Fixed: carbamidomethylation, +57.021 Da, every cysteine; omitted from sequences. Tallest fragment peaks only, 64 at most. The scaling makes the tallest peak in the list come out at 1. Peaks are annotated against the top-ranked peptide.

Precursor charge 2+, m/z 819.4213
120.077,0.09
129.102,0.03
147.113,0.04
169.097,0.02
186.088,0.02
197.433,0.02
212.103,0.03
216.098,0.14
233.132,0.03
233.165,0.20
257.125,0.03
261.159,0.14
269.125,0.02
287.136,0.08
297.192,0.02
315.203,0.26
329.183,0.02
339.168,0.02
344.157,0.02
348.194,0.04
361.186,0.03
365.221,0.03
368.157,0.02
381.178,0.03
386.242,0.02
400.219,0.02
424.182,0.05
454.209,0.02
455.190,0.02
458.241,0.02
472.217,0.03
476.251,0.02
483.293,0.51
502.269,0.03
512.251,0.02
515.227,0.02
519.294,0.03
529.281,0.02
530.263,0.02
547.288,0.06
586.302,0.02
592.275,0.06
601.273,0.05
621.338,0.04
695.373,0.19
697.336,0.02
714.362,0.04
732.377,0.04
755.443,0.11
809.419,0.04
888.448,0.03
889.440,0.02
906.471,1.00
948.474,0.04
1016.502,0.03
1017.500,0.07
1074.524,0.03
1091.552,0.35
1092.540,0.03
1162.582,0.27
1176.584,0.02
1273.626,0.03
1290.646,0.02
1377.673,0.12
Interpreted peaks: 129.102 (y1-H2O); 147.113 (y1); 169.097 (internal-PA); 186.088 (internal-GQ); 212.103 (internal-PN); 216.098 (internal-SQ); 233.165 (a2); 257.125 (internal-QAG); 261.159 (b2); 269.125 (internal-SQA-H2O); 287.136 (internal-SQA); 297.192 (y3-H2O); 315.203 (y3); 329.183 (internal-LSQ); 344.157 (internal-SQAG); 348.194 (b3); 381.178 (internal-PDPA); 386.242 (y4); 400.219 (internal-LSQA); 424.182 (internal-PNPD); 458.241 (b4-H2O); 476.251 (b4); 483.293 (y5); 519.294 (a5); 529.281 (b5-H2O); 530.263 (b5-NH3); 547.288 (b5); 586.302 (b6-H2O); 592.275 (internal-PNPDPA); 695.373 (y7); 714.362 (b7-H2O); 732.377 (b7); 809.419 (y8); 889.440 (y9-NH3); 906.471 (y9); 1017.500 (y10-NH3); 1074.524 (y11-NH3); 1091.552 (y11); 1162.582 (y12); 1273.626 (y13-NH3); 1290.646 (y13); 1377.673 (y14)
Leading candidate: FLSQAGQPNPDPAPAK (prob. 99%)
Mods: none | Chemical formula: C73H112N20O23 | Theoretical neutral mass: 1636.8209 Da | Precursor error: +4.3 ppm | Cleavages seen: 11 of 15 | Source protein: protein disulfide-isomerase (SMACR_01494, A0A8S8ZG83) | Location: 240-255 | Protein's organism: Sordaria macrospora | Neutral mass: 1636.828 Da

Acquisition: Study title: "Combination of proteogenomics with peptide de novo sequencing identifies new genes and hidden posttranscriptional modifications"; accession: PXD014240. Origin (species): Sordaria macrospora. Conditions of this sample: strain: R19027 (wild type); genotype: wild type; genome: PRJNA391581; material: mycelium; time: 7 days; medium: BMM liquid medium; method: trypsin digestion, pH 8. The sample was digested using trypsin.